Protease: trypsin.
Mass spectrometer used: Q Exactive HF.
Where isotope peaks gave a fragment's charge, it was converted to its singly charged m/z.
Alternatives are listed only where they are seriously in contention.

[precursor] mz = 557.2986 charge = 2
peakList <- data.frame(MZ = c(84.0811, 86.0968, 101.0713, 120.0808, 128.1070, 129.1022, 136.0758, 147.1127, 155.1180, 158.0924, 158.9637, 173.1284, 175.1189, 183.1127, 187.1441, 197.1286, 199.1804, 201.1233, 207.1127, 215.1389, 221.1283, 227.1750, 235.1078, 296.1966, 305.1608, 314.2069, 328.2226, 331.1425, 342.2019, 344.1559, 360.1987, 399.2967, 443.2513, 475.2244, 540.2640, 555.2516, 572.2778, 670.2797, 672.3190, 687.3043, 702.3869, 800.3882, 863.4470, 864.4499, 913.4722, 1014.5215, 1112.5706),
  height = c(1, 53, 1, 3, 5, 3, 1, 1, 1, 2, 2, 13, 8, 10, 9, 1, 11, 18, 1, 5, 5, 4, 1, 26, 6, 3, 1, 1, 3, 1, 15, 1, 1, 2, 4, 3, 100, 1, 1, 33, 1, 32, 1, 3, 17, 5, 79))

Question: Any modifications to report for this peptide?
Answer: No, there is none to report.

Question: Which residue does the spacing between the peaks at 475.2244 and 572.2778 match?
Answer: Gap of 97.0534 observed, consistent with residue mass 97.0528 for proline (P).

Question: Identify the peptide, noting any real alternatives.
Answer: VTIIDPDANR
Conf.: very high
Also possible: none found

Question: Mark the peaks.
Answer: 86.0968: immonium L/I, 158.0924: y1-NH3, 173.1284: a2, 175.1189: y1, 183.1127: b2-H2O, 187.1441: internal-TI-CO, 197.1286: internal-TI-H2O, 199.1804: internal-II-CO, 201.1233: b2, 215.1389: internal-TI, 227.1750: internal-II, 296.1966: b3-H2O, 314.2069: b3, 328.2226: internal-TII, 342.2019: internal-IID, 344.1559: y6++, 360.1987: y3, 443.2513: internal-TIID, 475.2244: y4, 555.2516: y5-NH3, 572.2778: y5, 670.2797: y6-NH3, 687.3043: y6, 800.3882: y7, 913.4722: y8, 1014.5215: y9

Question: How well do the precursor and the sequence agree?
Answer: Against the calculated m/z of 557.2986, the error is +0.1 ppm.